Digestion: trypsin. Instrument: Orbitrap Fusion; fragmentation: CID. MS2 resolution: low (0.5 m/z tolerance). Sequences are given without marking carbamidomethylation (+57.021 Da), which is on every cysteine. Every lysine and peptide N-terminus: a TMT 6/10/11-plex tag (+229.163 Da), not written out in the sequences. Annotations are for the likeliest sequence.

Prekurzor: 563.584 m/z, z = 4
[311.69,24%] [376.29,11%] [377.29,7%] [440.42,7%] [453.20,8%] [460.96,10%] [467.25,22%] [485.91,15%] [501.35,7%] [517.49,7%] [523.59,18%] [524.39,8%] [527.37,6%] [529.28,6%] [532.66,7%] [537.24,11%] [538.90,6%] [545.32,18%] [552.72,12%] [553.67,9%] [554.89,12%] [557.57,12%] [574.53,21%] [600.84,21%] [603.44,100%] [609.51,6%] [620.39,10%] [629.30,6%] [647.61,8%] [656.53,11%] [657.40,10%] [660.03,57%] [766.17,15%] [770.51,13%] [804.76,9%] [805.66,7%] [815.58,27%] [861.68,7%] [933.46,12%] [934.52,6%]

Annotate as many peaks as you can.
311.69: y5^2, 460.96: y8^2 +QAV, 517.49: y9^2 +L, 552.72: y10^2 +A, 603.44: y11^2 +T, 660.03: y12^2 +I, 440.42: y12^3, 527.37: b3 +LAL, 656.53: b4 +E, 770.51: b5 +N, 933.46: b6 +Y, 574.53: b8^2 +IT, 766.17: b12^2, 815.58: b13^2 +V, 600.84: b9-H2O^2, 934.52: b6 isotope

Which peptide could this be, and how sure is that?
LALENYITALQAVPPRPR (confidence 99%)